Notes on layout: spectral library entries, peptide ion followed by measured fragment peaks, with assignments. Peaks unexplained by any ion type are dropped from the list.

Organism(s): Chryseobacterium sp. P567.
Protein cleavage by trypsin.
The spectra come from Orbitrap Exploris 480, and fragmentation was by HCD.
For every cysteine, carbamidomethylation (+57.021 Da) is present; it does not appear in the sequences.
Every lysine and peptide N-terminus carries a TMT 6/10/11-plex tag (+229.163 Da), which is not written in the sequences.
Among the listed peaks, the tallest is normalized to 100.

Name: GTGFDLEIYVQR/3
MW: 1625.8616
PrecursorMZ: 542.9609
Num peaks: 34
120.080 20 imm(F)
136.075 19 imm(Y)
175.119 16 y1
201.123 6 internal DL-CO
215.139 5 internal LE-CO
228.134 3 internal VQ
229.118 2 internal DL
230.170 10 whole tag
235.144 5 internal YV-CO
243.133 6 internal LE
249.159 4 internal IY-CO
263.102 2 internal FD
263.138 2 internal YV
277.155 4 internal IY
283.158 1 y4²⁺
286.151 11 y2-NH3
303.177 10 y2
385.219 3 y3-NH3
388.238 3 b2
402.245 19 y3
445.260 18 b3
548.279 3 y4-NH3
564.331 6 a4
565.308 47 y4
592.328 13 b4
678.392 36 y5
707.355 100 b5
789.423 5 y6-H2O
792.445 2 a6
807.433 21 y6
820.438 20 b6
920.520 4 y7
921.486 6 a7
949.480 24 b7
Est. probability: 99%